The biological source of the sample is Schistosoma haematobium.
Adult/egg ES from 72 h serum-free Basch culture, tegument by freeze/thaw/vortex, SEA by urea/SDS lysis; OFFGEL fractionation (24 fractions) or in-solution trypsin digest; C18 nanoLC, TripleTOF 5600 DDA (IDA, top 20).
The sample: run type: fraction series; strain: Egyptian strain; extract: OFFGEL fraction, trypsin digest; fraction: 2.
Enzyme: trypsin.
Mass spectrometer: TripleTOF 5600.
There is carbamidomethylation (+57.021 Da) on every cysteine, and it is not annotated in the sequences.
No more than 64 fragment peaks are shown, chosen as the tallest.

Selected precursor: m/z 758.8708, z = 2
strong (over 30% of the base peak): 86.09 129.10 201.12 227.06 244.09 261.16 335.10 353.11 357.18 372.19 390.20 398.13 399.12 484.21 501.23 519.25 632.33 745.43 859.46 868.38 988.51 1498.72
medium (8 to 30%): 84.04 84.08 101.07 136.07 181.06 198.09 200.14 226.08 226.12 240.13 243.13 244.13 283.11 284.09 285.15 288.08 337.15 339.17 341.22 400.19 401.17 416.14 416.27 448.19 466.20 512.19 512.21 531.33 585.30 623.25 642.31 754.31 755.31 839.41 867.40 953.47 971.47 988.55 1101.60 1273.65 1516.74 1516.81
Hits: {"QDGDLENLLEENK": "99%"}
Modified residues: none
Molecular formula: C62H101N17O27
Theoretical neutral mass: 1515.7053 Da
Precursor error: +14.3 ppm
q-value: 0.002
Source protein: Thioredoxin (TRX-2_3, A0A095A2M4)
Location: 9-21
Protein's organism: Schistosoma haematobium
Measured neutral mass: 1515.727 Da
Order taken from the database: Q1-D2, G3-D4, N12-K13
Annotated peaks:
101.07	a1+
226.08	b2-H2O+
227.06	b2-NH3+
243.13	int LE
244.09	b2+
244.13	y2-NH3+
261.16	y2+
283.11	b3-H2O+
284.09	b3-NH3+
339.17	int LEN-H2O
341.22	int NLL
357.18	int LEN
372.19	y3-H2O+
390.20	y3+
398.13	b4-H2O+
399.12	b4-NH3+
401.17	int DGDL
416.14	b4+
501.23	y4-H2O+
512.19	b5-NH3+
519.25	y4+
632.33	y5+
745.43	y6+
754.31	b7-H2O+
755.31	b7-NH3+
859.46	y7+
867.40	b8-H2O+
868.38	b8-NH3+
971.47	y8-NH3+
988.51	y8+
1101.60	y9+
1273.65	y11+
1516.74	p+